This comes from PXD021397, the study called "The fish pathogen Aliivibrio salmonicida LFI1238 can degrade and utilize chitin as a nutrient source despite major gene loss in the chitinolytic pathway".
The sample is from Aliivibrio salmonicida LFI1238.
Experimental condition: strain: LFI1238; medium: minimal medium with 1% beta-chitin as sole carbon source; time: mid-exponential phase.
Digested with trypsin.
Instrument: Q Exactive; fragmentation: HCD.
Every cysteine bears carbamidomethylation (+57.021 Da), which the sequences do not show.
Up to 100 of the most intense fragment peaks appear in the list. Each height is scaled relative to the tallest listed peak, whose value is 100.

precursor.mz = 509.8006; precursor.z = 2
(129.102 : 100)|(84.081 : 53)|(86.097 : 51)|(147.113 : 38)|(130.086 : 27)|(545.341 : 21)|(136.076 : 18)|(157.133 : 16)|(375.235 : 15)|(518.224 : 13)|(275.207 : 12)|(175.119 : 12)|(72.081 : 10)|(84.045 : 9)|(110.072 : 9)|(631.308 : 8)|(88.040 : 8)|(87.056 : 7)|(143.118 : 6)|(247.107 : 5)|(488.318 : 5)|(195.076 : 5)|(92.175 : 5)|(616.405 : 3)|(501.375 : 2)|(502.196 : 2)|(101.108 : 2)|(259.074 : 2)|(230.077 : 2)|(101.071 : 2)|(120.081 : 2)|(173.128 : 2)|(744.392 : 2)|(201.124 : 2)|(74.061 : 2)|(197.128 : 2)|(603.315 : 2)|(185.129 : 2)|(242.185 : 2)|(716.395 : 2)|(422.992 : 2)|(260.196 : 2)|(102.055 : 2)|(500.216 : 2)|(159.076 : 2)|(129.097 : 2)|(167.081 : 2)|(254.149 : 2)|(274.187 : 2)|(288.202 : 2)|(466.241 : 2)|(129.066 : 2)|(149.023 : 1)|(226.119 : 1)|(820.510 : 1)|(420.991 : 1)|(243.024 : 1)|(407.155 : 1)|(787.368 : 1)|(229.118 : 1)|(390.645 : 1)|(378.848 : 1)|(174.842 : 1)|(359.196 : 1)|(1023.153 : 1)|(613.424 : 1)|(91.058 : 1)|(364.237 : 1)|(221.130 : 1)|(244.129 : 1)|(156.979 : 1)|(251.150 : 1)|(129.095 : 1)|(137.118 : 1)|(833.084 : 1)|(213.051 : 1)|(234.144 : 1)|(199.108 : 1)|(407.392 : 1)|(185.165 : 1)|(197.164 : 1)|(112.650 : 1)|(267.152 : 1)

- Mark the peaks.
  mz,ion
129.102,y1-H2O
84.081,Imm-K-NH3
86.097,Imm-L/I
147.113,y1
130.086,y1-NH3
136.076,Imm-Y
518.224,b4
275.207,y2
84.045,a1
631.308,b5
88.040,Imm-D
247.107,a2
616.405,y5
501.375,y4
101.108,Imm-K
101.071,Imm-Q
744.392,b6
603.315,a5
716.395,a6
500.216,b4-H2O
364.237,y6-NH3 2+

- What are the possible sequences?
  (pyro)-QYKDIIKK, probability 0.99

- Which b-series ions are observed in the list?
  b4, b5 and b6.

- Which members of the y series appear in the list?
  y1, y2, y4 and y5.